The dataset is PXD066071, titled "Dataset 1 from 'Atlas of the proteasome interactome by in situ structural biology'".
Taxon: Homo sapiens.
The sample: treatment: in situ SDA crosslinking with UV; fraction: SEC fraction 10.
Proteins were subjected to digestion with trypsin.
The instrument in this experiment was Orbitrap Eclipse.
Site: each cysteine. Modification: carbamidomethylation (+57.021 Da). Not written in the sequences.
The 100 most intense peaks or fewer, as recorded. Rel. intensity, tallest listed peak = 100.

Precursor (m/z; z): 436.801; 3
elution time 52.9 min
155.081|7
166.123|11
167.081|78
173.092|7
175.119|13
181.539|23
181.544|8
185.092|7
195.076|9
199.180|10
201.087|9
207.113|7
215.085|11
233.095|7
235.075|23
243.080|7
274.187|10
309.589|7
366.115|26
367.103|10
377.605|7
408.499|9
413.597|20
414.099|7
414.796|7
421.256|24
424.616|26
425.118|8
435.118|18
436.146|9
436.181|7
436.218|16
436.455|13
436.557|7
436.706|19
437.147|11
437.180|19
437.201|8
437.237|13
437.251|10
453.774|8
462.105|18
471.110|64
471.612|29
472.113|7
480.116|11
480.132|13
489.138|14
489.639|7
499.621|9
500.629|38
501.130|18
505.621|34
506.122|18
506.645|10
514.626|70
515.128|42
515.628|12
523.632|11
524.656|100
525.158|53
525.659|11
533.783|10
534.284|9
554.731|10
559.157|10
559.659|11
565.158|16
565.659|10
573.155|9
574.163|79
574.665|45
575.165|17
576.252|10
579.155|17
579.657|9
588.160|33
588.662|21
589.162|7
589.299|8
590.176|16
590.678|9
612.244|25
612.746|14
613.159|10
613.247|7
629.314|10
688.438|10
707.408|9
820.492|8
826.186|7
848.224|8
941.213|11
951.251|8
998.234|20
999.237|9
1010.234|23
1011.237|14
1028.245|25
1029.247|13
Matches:
1. EMAEDDDDSFP and a calcium ion in place of two protons (+37.947 Da), position not fixed by the fragments | 0.40
Annotated peaks:
a2	233.095
b2-H2O	243.080
b7-H2O	826.186
y7	848.224
b8-H2O	941.213
b9-H2O	1028.245
b9-H2O isotope	1029.247